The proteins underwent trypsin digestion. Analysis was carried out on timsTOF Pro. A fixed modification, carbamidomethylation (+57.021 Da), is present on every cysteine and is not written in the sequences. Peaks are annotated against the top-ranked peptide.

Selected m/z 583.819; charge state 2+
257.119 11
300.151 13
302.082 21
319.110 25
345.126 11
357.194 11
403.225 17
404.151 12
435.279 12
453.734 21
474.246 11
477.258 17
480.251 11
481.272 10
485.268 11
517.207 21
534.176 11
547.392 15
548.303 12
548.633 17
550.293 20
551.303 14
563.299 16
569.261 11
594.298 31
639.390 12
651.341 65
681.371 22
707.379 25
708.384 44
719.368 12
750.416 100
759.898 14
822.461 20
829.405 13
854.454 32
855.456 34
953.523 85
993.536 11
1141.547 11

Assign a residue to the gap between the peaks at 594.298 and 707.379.
The gap comes to 113.081. The residue that fits is leucine or isoleucine (L/I), residue mass 113.084.

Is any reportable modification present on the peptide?
No modification to report.

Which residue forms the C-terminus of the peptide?
Residue: arginine (R).

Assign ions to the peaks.
477.258	y8^2+
480.251	y4
594.298	y5
707.379	y6
854.454	y7
855.456	y7 iso1
953.523	y8

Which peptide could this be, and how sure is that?
NVVFLNFTGR
Estimated probability: 99%

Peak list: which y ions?
y4, y5, y6, y7 and y8.

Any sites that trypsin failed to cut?
It has none.

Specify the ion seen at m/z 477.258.
mz=477.258; ion=y8^2+; description=the last 8 residues (VFLNFTGR), charge 2+